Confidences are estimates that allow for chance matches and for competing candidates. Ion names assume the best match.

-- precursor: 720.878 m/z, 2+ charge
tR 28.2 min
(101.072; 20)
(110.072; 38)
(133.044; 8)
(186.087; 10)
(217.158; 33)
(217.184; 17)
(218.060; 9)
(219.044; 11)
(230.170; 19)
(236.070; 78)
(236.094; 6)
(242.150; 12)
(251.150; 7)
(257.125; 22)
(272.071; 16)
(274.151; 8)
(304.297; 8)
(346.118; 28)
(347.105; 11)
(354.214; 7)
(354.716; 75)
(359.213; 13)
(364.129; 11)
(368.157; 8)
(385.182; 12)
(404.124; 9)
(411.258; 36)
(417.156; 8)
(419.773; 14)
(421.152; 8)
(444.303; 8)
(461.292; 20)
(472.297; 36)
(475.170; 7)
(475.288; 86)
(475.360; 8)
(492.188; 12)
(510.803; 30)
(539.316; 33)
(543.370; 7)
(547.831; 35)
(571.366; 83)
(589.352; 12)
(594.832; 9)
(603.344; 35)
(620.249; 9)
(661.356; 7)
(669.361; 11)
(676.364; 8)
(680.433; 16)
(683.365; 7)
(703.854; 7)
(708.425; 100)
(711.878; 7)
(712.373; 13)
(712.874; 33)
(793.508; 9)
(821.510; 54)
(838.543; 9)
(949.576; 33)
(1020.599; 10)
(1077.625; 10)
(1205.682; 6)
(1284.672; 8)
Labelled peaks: y2 at 236.07, y3 at 364.13, y4 at 421.15, y5 at 492.19, y6 at 620.25, b1 at 359.21, b2 at 472.30, b3 at 571.37, b4 at 708.43, b5 at 821.51, b5^2+ at 411.26, b6 at 949.58, b6^2+ at 475.29, b7 at 1020.60, b7^2+ at 510.80, b8 at 1077.63, b8^2+ at 539.32, b9 at 1205.68, b9^2+ at 603.34, b10^2+ at 683.37, y2-18 at 218.06, y3-18 at 346.12, y3-17 at 347.11, y4-17 at 404.12, b9-17^2+ at 594.83, a2 at 444.30, a3 at 543.37, a4 at 680.43, prec-18^2+ at 711.88, int GQ at 186.09, int IQ at 242.15, int HI at 251.15, int QAG at 257.13, int QAGQ at 385.18, int AGQC(cam) at 417.16, Imm-Q at 101.07, Imm-H at 110.07, Imm-C(cam) at 133.04, intact tag at 230.17
Assignment: (tmt)-EIVHIQAGQC(cam)G
Confidence in the match: 50%
Alternatives: (tmt)-EIVHLQAGQC(cam)G - 50%
Measured neutral mass: 1439.741 Da

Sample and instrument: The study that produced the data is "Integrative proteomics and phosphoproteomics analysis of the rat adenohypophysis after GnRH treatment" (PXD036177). Sample from Rattus norvegicus. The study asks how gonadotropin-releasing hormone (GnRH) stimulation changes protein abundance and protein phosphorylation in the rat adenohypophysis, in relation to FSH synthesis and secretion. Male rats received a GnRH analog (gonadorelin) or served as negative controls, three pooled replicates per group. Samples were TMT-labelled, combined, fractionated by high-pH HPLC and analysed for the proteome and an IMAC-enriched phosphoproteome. Sample details: material: adenohypophysis; multiplexed conditions: negative control and GnRH (gonadorelin) treated. Proteolytic enzyme: trypsin. Spectra were recorded on Q Exactive HF using HCD fragmentation.